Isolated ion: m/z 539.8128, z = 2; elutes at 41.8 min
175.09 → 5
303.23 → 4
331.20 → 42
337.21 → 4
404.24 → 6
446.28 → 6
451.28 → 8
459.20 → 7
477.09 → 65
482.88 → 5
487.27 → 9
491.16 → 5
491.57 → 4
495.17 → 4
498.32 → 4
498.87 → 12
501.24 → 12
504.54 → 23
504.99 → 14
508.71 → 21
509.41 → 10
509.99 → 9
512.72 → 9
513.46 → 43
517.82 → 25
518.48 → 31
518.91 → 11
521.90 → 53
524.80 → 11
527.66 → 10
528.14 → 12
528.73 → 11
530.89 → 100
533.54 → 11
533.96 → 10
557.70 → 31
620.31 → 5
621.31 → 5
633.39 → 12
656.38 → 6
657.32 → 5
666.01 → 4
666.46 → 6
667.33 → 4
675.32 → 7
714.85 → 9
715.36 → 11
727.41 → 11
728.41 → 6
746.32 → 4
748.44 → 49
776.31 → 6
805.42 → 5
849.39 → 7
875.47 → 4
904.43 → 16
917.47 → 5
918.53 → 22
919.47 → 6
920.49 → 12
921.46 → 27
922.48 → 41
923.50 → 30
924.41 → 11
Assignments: 175.09 y1, 331.20 y3, 404.24 b1, 446.28 y4, 491.16 b2, 530.89 precursor-H2O++, 633.39 b4, 675.32 y7, 748.44 b5, 805.42 b6, 904.43 b7
Suggested sequence: (+304.21)-VSAADGVR
Est. probability: 0.99
Chemical formula: C39[13C]7H80N12[15N]2O15
Calculated mass: 1077.6103 Da
Explained intensity: 26%
Cleavages seen: 6 of 7
Neutral mass: 1077.611 Da
Order not shown by the fragments: none

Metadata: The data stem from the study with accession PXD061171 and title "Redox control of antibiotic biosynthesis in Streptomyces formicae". Organism: Streptomyces formicae. Recorded for this sample: material: whole-cell biomass; medium: SFM agar; time: 5 days growth. Peptides were generated by digestion with trypsin. Acquisition details: instrument Orbitrap Eclipse, fragmentation CID. Low-resolution MS/MS; allow 0.5 m/z on fragment masses.